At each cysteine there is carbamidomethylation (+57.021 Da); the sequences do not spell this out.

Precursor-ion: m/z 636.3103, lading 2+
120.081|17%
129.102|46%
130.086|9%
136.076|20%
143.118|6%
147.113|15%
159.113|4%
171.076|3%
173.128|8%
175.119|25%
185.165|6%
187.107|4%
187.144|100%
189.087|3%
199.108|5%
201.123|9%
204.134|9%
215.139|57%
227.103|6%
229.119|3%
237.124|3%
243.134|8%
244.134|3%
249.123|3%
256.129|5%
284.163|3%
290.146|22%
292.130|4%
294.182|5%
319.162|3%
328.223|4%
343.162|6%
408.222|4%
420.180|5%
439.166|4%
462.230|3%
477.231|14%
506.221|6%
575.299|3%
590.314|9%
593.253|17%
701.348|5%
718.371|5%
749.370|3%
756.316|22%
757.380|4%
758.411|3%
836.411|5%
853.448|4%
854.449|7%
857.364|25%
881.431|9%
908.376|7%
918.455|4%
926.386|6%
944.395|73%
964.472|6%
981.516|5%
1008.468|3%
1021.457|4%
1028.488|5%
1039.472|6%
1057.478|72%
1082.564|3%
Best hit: TIISTYSTDDR 99%
Modifications: none; Molecular formula: C53H86N14O22; Mass error: +1.5 ppm; Intensity explained: 62%; Backbone bonds with an ion: 8 of 10; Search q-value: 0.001; Observed mass: 1270.606 Da
Fragment annotation:
175.119 y1
290.146 y2
506.221 y4
593.253 y5
756.316 y6
857.364 y7
944.395 y8
1057.478 y9
215.139 b2
328.223 b3
420.180 y7-H2O^2
926.386 y8-H2O
1039.472 y9-H2O
187.144 a2
171.076 int. ST-H2O
173.128 int. IS-CO
189.087 int. ST
201.123 int. IS
136.076 imm Y

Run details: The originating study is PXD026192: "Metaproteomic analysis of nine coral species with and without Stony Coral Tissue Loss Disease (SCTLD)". Conditions of this sample: organism: Meandrina meandrites; material: coral nubbin (tissue with skeleton). For digestion, trypsin was used. MS/MS acquired on Orbitrap Fusion Lumos.